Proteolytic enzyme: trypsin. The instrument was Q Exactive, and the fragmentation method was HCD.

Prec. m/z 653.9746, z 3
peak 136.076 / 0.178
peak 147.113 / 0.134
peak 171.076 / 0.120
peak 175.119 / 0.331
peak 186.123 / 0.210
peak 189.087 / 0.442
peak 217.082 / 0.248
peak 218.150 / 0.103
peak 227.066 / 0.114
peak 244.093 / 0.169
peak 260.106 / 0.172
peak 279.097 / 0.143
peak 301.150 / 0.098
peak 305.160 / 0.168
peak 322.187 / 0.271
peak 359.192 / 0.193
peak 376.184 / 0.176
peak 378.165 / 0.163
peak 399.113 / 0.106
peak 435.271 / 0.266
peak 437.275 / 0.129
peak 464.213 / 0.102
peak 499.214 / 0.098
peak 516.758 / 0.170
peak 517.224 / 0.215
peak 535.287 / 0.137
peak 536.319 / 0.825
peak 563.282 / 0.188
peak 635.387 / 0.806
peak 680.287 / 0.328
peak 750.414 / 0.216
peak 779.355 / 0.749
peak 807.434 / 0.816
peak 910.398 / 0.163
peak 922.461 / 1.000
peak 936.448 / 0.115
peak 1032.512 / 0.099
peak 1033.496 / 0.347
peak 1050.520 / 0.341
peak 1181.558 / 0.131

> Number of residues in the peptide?
A total of 17 residues.

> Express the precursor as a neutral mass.
Multiplying (m/z − 1.00728) by 3 gives a neutral mass of 1958.902 Da.

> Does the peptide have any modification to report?
No modifications to list.

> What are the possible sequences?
{"SEGKDYVMQDGDVTLFR": "99%"}

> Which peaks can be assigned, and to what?
* 922.461 = y8
* 536.319 = y4
* 807.434 = y7
* 635.387 = y5
* 779.355 = b7
* 189.087 = a2
* 1033.496 = y9-NH3
* 1050.520 = y9
* 175.119 = y1
* 680.287 = b6
* 322.187 = y2
* 435.271 = y3
* 217.082 = b2
* 750.414 = y6
* 517.224 = b5
* 186.123 = int. GK
* 136.076 = immonium Y
* 260.106 = int. MQ
* 516.758 = y9-H2O^2
* 244.093 = int. QD
* 305.160 = y2-NH3
* 378.165 = int. DYV
* 910.398 = b8
* 279.097 = int. DY
* 1181.558 = y10
* 464.213 = int. GKDY
* 1032.512 = y9-H2O
* 499.214 = b5-H2O
* 301.150 = int. GKD

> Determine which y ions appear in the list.
y1, y2, y3, y4, y5, y6, y7, y8, y9 and y10.

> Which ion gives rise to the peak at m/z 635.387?
m/z 635.387 is assigned as y5, that is, the last 5 residues (VTLFR), charge 1+.

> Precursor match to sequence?
Theoretical m/z 653.9754; mass error -1.2 ppm.